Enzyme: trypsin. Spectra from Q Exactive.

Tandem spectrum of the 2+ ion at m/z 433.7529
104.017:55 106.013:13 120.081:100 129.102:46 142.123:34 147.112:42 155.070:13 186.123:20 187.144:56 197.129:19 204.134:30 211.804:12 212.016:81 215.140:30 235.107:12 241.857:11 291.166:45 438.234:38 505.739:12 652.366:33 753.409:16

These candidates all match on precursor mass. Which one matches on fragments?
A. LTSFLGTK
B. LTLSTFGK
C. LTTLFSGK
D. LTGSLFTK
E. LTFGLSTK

C: LTTLFSGK.

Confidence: almost certain
Peak annotations:
120.08	immonium F
187.14	a2+
129.10	y1-H2O+
291.17	y3+
147.11	y1+
438.23	y4+
652.37	y6+
215.14	b2+
204.13	y2+
186.12	y2-H2O+
197.13	b2-H2O+
753.41	y7+
235.11	internal-FS